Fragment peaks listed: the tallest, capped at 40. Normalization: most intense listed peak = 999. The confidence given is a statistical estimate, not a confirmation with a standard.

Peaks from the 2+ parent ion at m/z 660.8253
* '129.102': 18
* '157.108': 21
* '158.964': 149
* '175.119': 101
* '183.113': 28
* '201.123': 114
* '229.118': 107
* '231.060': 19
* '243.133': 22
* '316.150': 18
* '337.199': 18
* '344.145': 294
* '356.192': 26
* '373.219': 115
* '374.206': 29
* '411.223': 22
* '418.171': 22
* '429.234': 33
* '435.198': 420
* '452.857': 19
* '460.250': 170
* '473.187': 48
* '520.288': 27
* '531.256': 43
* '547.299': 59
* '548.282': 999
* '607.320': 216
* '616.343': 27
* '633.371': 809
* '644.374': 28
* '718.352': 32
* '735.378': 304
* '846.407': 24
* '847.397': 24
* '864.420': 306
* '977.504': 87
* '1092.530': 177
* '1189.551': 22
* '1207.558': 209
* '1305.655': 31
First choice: IDDLEQFSPTR
Posterior probability: 99%
Next best: n/a
Mods: none
Precursor error: +0.2 ppm
Explained intensity: 47%
Cleavages seen: 9 of 10
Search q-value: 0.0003
Order not fixed by the main ion series: P9-T10
Assignments:
175.119  y1 +R
373.219  y3 +PT
460.250  y4 +S
607.320  y5 +F
735.378  y6 +Q
864.420  y7 +E
977.504  y8 +L
1092.530  y9 +D
1207.558  y10 +D
229.118  b2 +ID
344.145  b3 +D
157.108  y1-H2O
356.192  y3-NH3
718.352  y6-NH3
846.407  y7-H2O
847.397  y7-NH3
1189.551  y10-H2O
201.123  a2
316.150  a3
231.060  DD internal
243.133  LE internal
473.187  DDLE internal

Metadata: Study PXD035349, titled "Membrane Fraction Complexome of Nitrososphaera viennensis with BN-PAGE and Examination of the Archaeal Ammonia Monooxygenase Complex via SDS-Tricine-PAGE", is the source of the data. Material from Nitrososphaera viennensis EN76 was analysed. Experimental condition: strain: EN76; material: membrane fraction; medium: freshwater medium with ammonium chloride and pyruvate; setting: continuous bioreactor culture; extract: n-dodecyl-beta-D-maltoside solubilised membrane proteins, gel bands. Proteins were proteolysed with trypsin. Run on Q Exactive HF. Fragments with a clear isotope pattern were recalculated as singly charged ions.